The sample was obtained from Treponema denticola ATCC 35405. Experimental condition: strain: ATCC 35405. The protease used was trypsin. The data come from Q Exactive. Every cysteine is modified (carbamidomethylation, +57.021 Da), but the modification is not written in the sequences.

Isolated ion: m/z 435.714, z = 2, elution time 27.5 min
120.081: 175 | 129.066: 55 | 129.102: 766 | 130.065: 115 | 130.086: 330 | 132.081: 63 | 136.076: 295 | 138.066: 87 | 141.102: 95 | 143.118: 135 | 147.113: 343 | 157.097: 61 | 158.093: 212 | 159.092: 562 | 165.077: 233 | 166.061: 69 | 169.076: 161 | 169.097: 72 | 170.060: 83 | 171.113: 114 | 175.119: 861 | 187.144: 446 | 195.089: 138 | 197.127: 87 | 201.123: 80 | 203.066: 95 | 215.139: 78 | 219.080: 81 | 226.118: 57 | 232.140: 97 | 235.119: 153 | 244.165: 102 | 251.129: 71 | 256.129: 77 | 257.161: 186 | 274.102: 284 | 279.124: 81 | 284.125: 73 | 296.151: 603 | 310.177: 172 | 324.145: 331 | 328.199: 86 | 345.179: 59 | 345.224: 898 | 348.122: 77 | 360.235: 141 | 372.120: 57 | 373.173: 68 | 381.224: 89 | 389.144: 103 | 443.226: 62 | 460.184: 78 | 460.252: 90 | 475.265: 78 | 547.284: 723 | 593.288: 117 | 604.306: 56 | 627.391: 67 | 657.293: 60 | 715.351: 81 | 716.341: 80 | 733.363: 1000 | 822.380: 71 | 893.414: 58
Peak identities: 175.119 (y1 +R), 345.224 (y3 +AV), 460.252 (y4 +D), 547.284 (y5 +S), 733.363 (y6 +W), 324.145 (b2 +HW), 158.093 (y1-NH3), 257.161 (y2-NH3), 328.199 (y3-NH3), 443.226 (y4-NH3), 715.351 (y6-H2O), 716.341 (y6-NH3), 296.151 (a2), 143.118 (int(AV-CO)), 171.113 (int(AV)), 203.066 (int(SD)), 274.102 (int(SDA)), 373.173 (int(SDAV)), 389.144 (int(WSD)), 460.184 (int(WSDA)), 159.092 (imm W)
Suggested sequence: HWSDAVR - high, 99%
Modifications: none
Theoretical neutral mass: 869.4144 Da
Matched intensity: 54%
Protein's organism: Treponema denticola
Residues whose order the peaks leave open: A5-V6